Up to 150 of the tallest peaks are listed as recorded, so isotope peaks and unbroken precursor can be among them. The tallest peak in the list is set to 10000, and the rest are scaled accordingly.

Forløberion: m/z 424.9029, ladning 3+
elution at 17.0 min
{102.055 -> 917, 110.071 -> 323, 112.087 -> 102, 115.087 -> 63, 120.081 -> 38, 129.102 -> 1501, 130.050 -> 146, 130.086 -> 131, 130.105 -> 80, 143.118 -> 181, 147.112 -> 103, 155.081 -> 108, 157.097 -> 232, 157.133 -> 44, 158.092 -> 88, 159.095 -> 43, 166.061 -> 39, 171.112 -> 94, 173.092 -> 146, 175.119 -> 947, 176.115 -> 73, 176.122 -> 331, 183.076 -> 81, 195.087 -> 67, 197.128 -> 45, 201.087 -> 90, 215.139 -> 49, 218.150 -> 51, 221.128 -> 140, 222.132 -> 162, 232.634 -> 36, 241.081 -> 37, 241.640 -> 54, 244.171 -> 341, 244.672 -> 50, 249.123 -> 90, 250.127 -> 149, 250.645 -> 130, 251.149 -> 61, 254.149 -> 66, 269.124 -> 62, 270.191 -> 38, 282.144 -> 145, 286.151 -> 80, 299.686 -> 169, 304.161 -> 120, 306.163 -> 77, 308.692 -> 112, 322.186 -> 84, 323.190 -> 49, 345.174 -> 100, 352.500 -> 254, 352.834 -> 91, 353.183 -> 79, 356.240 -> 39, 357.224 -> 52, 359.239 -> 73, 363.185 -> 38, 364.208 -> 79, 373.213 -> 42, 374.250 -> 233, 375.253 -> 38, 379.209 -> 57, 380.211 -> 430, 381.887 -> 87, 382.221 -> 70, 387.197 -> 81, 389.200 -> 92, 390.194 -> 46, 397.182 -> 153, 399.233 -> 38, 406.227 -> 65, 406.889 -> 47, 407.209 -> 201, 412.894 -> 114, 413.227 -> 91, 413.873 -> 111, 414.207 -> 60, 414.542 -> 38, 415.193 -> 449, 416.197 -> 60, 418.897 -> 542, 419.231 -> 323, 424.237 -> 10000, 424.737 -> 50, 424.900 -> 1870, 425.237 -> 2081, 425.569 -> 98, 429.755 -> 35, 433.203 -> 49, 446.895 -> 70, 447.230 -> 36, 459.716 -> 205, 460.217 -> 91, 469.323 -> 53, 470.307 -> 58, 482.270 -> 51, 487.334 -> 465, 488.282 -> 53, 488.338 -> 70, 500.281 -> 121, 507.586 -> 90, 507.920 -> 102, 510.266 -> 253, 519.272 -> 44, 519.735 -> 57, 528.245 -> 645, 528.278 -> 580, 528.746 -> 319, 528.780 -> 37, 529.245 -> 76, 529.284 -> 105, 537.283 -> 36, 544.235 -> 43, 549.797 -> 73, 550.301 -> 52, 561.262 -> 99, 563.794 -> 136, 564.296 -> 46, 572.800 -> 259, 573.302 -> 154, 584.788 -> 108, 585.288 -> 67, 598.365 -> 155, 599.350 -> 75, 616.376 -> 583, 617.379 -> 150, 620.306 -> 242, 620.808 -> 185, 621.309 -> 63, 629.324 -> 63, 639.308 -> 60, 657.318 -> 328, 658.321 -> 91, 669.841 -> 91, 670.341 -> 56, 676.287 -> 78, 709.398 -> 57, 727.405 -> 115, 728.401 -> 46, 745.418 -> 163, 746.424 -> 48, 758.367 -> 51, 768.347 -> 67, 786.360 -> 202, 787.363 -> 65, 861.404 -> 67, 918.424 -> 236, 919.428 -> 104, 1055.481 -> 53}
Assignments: 147.11: y1 +K; 218.15: y2 +A; 374.25: y3 +R; 487.33: y4 +I; 244.17: y4^2; 616.38: y5 +E; 308.69: y5^2; 745.42: y6 +E; 373.21: y6^2; 429.76: y7^2 +L; 381.89: y9^3 +RE; 286.15: b2 +ER; 415.19: b3 +E; 528.28: b4 +L; 657.32: b5 +E; 786.36: b6 +E; 563.79: b9^2 +IRA; 129.10: y1-18; 130.09: y1-17; 356.24: y3-18; 357.22: y3-17; 469.32: y4-18; 470.31: y4-17; 598.37: y5-18; 599.35: y5-17; 299.69: y5-18^2; 727.41: y6-18; 364.21: y6-18^2; 269.12: b2-17; 397.18: b3-18; 510.27: b4-18; 639.31: b5-18; 768.35: b6-18; 519.27: b8-18^2; 102.06: a1; 387.20: a3; 500.28: a4; 629.32: a5; 758.37: a6; 418.90: precursor-18^3; 424.90: precursor^3; 399.23: int REL; 112.09: R-17 immonium; 130.11: y1-18 iso1; 244.67: y4^2 iso1; 375.25: y3 iso1; 382.22: y9^3 iso1; 416.20: b3 iso1; 419.23: precursor-18^3 iso1; 425.24: precursor^3 iso1; 425.57: precursor^3 iso2; 488.34: y4 iso1; 564.30: b9^2 iso1; 617.38: y5 iso1; 658.32: b5 iso1; 746.42: y6 iso1; 787.36: b6 iso1
Proposed peptides:
* ERELEEIRAK | high, 99%
Mods: none | Elemental formula: C53H93N17O19 | Mass error: +2.8 ppm | Protein match: U4/U6.U5 tri-snRNP-associated protein 1 (SART1, O43290) | Position in protein: 362-371 | Organism: Homo sapiens | Neutral mass: 1271.687 Da | Residues whose order the peaks leave open: none

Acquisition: Derived from Homo sapiens. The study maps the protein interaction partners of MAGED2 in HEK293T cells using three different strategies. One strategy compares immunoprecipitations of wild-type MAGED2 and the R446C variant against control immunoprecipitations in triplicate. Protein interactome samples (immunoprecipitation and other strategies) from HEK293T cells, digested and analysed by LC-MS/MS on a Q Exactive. The sample: strain: HEK293T; material: cells. Digest: trypsin. Ions fragmented via HCD.